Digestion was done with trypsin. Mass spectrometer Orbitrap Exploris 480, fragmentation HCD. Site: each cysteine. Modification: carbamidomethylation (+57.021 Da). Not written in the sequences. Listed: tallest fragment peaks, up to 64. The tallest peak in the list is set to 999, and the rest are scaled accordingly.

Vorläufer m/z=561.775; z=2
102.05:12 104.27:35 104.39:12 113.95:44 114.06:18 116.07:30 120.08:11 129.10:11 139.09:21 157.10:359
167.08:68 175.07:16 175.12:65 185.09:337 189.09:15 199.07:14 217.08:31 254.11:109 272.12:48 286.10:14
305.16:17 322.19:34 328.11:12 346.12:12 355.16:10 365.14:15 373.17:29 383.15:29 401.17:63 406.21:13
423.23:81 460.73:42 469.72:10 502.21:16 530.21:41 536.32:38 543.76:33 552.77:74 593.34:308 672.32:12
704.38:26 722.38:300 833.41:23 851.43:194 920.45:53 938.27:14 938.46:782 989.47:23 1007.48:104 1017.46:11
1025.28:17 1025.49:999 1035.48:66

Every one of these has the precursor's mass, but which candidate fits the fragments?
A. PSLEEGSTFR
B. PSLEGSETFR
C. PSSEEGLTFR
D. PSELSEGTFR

PSSEEGLTFR, labeled C. Matched b and y ions per candidate: 7 for A, 7 for B, 13 for C and 7 for D.

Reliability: 0.99
Identified fragments: 102.05 (Imm-E); 120.08 (Imm-F); 157.10 (a2); 167.08 (b2-H2O); 175.07 (int. SS); 175.12 (y1); 185.09 (b2); 189.09 (int. SE-CO); 199.07 (int. SE-H2O); 217.08 (int. SE); 254.11 (b3-H2O); 272.12 (b3); 305.16 (y2-NH3); 322.19 (y2); 328.11 (int. SEE-H2O); 346.12 (int. SEE); 373.17 (a4); 383.15 (b4-H2O); 401.17 (b4); 406.21 (y3-NH3); 423.23 (y3); 460.73 (y8-H2O²⁺); 502.21 (a5); 530.21 (b5); 536.32 (y4); 552.77 (precursor-H2O²⁺); 593.34 (y5); 704.38 (y6-H2O); 722.38 (y6); 833.41 (y7-H2O); 851.43 (y7); 920.45 (y8-H2O); 938.46 (y8); 1007.48 (y9-H2O); 1025.49 (y9)